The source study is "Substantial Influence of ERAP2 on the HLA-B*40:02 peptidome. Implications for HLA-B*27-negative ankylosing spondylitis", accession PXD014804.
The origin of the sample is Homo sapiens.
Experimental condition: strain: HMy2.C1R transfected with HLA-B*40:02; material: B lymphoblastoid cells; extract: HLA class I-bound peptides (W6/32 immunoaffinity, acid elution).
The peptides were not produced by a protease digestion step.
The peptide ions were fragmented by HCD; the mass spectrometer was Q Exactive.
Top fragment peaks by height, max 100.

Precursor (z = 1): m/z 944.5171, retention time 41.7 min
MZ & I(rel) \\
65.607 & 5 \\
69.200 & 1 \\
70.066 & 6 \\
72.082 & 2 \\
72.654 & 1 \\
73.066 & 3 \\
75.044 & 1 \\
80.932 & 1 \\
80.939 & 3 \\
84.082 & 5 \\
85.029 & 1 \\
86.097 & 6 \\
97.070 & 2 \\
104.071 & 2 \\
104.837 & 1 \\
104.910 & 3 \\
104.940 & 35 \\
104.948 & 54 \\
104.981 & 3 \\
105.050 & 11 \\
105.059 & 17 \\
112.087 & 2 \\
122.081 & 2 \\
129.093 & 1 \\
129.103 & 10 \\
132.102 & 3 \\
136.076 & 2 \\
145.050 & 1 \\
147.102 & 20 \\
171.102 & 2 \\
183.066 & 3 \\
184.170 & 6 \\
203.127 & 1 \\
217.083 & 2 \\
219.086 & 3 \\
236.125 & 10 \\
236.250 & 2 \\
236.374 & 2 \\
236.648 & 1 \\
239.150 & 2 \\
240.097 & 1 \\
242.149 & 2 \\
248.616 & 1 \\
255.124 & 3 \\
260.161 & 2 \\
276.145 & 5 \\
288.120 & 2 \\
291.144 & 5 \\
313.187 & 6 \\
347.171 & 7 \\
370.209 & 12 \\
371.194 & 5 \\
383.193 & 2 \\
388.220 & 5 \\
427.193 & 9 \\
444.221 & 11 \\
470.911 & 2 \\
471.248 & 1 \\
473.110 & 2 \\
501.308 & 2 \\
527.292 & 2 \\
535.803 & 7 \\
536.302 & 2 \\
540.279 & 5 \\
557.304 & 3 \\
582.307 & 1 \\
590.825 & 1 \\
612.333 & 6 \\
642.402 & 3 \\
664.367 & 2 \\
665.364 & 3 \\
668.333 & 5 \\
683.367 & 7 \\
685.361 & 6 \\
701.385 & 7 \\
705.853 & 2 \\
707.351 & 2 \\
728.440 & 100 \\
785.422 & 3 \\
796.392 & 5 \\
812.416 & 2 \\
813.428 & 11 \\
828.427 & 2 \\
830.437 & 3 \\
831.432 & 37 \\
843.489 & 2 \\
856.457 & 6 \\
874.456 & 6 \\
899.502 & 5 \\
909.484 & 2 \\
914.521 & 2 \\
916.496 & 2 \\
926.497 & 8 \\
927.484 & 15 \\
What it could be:
- SEARIQQL: 99%
Modifications: none
Chemical formula: C39H69N13O14
Mass error: +1.2 ppm
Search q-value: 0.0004
Source protein: SUN domain-containing protein 2 (SUN2, Q9UH99)
Taxon: Homo sapiens
Peak annotations: 132.102 is y(1), 260.161 is y(2), 388.220 is y(3), 501.308 is y(4), 728.440 is y(6), 217.083 is b(2), 288.120 is b(3), 444.221 is b(4), 557.304 is b(5), 685.361 is b(6), 813.428 is b(7), 242.149 is y(2)-H2O, 370.209 is y(3)-H2O, 427.193 is b(4)-NH3, 540.279 is b(5)-NH3, 668.333 is b(6)-NH3, 796.392 is b(7)-NH3, 926.497 is prec-H2O, 927.484 is prec-NH3, 86.097 is Imm-L/I, 112.087 is Imm-R-NH3